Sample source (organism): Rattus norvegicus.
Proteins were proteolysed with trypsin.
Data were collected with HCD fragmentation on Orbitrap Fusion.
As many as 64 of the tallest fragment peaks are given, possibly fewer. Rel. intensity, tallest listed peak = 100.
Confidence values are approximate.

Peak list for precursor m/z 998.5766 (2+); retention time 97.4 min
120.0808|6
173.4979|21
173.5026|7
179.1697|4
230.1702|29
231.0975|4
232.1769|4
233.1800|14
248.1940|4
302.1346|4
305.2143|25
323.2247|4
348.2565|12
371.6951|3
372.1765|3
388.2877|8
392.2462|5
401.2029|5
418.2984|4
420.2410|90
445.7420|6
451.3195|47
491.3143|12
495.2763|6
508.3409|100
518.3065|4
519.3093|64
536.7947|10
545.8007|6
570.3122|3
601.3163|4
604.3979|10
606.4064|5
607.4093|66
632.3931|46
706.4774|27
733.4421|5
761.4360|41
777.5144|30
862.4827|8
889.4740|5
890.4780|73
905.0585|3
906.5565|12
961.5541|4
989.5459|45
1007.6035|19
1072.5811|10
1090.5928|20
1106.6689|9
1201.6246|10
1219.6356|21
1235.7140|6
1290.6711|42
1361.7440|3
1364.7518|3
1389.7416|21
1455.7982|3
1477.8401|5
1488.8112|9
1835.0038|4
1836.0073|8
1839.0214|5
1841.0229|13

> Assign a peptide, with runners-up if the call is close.
[+304.2071]-DVIEEVTEAVVGK[+304.2071], near certain, 99%

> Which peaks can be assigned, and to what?
mz,ion
231.0975,int. TE
302.1346,int. TEA
305.2143,cleaved tag
372.1765,int. IEE
392.2462,a1
401.2029,int. VTEA
420.2410,b1
451.3195,y1
491.3143,a2
508.3409,y2
519.3093,b2
604.3979,a3
607.4093,y3
632.3931,b3
706.4774,y4
733.4421,a4
761.4360,b4
777.5144,y5
862.4827,a5
890.4780,b5
906.5565,y6
961.5541,a6
989.5459,b6
1007.6035,y7
1072.5811,b7-H2O
1090.5928,b7
1106.6689,y8
1201.6246,b8-H2O
1219.6356,b8
1235.7140,y9
1290.6711,b9
1361.7440,a10
1364.7518,y10
1389.7416,b10
1477.8401,y11
1488.8112,b11

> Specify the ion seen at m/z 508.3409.
m/z 508.3409: y2, the last 2 residues (GK), charge 1+.